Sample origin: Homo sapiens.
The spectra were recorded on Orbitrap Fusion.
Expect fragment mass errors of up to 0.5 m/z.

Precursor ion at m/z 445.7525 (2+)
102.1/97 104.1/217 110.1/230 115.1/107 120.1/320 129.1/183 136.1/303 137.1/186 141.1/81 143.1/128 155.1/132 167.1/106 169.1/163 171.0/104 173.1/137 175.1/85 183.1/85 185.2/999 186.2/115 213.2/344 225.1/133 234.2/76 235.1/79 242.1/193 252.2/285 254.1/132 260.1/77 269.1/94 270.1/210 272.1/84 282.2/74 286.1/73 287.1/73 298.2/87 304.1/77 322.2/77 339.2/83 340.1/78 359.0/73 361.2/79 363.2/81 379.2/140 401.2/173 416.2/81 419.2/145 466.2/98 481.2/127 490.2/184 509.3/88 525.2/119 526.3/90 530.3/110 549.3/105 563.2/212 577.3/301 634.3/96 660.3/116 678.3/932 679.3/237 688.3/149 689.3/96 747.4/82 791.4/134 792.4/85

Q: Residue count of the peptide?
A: Peptide length = 8 residues.

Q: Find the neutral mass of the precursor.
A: The expression (m/z − 1.00728) × 2 evaluates to 889.490 Da.

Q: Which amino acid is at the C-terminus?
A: R, arginine.

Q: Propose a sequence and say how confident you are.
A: VLTSAFSR[Label:13C(6)15N(4)]
Match confidence: 99%

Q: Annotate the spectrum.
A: {"120.1": "immonium F", "167.1": "y1-18", "185.2": "a2 or y1", "213.2": "b2", "254.1": "y2-18", "272.1": "y2", "286.1": "a3", "401.2": "b4", "419.2": "y3", "490.2": "y4", "577.3": "y5", "660.3": "y6-18", "678.3": "y6", "679.3": "y6 M+1", "688.3": "b7-18", "791.4": "y7", "792.4": "y7 M+1"}

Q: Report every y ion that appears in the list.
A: y2, y3, y4, y5, y6 and y7.

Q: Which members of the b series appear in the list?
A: b2 and b4.

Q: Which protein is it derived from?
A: N-terminal kinase-like protein (SCYL1, Q96KG9), residues 467 to 474.